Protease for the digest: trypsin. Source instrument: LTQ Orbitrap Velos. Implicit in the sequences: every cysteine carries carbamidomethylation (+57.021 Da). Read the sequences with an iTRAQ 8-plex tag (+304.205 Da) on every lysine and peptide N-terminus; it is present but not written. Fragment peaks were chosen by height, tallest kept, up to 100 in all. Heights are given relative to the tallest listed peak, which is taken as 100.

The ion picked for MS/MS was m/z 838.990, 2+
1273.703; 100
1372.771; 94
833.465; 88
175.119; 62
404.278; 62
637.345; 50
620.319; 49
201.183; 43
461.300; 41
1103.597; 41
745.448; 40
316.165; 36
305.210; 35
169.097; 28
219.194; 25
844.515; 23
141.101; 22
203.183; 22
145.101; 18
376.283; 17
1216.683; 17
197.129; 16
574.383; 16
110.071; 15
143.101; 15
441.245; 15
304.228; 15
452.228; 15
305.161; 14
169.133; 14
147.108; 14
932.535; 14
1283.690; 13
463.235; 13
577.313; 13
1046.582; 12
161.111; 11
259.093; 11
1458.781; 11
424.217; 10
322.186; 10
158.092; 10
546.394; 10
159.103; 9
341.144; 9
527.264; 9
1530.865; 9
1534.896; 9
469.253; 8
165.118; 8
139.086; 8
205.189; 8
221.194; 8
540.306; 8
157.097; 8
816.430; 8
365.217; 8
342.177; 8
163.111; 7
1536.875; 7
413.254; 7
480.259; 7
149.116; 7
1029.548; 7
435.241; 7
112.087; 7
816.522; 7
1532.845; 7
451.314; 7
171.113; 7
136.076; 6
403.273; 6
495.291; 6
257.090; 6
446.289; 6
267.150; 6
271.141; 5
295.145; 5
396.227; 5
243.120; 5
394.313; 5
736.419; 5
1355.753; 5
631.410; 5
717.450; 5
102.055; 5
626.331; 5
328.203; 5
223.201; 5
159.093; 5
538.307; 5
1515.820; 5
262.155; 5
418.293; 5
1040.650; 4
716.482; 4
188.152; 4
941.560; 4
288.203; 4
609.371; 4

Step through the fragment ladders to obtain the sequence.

The precursor at m/z 838.990 with charge 2+ has a neutral mass of 1675.965 Da.

y ladder, starting at 19.018 for water plus a proton, read from the C-terminus:
y1 175.119: +156.101 = R
y2 322.186: +147.067 = F
y3 469.253: +147.067 = F
y5 637.345: +168.092 = possibly A + P
y6 736.419: +99.074 = V
y7 833.465: +97.046 = P
y8 932.535: +99.070 = V
y9 1046.582: +114.047 = N
y10 1103.597: +57.015 = G
y11 1216.683: +113.086 = L/I
y12 1273.703: +57.020 = G
From the final y ion to the whole peptide (MH+): 403.27 = V with the terminal +304.21

b ions: N-terminus first, starting mass one proton (1.007):
b1 404.278: +403.271 = V with the terminal +304.21
b2 461.300: +57.022 = G
b3 574.383: +113.083 = L/I
b4 631.410: +57.027 = G
b5 745.448: +114.038 = N
b6 844.515: +99.067 = V
b7 941.560: +97.045 = P

From these steps alone: VGLGNVPV<168.092>FFR. L stands for leucine or isoleucine, which have the same mass.

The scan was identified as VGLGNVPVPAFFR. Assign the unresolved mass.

168.092 = PA (calculated 168.090)
The peptide's calculated mass is 1675.972 Da.

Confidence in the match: secure, 99%
Peak annotations: 112.09 [R-NH3 immonium] | 141.10 [internal PA-CO] | 158.09 [y1-NH3+] | 169.10 [internal PA] | 169.13 [internal VP-CO] | 171.11 [internal GL] | 175.12 [y1+] | 197.13 [internal VP] | 267.15 [internal FF-CO] | 271.14 [internal GNV] | 295.15 [internal FF] | 305.16 [y2-NH3+] | 305.21 [intact tag] | 316.17 [internal PAF] | 322.19 [y2+] | 342.18 [internal GLGN] | 365.22 [internal PVPA] | 376.28 [a1+] | 404.28 [b1+] | 452.23 [y3-NH3+] | 461.30 [b2+] | 463.24 [internal PAFF] | 469.25 [y3+] | 546.39 [a3+] | 574.38 [b3+] | 620.32 [y5-NH3+] | 631.41 [b4+] | 637.35 [y5+] | 717.45 [a5+] | 736.42 [y6+] | 745.45 [b5+] | 816.43 [y7-NH3+] | 816.52 [a6+] | 833.47 [y7+] | 844.52 [b6+] | 932.54 [y8+] | 941.56 [b7+] | 1029.55 [y9-NH3+] | 1040.65 [b8+] | 1046.58 [y9+] | 1103.60 [y10+] | 1216.68 [y11+] | 1273.70 [y12+]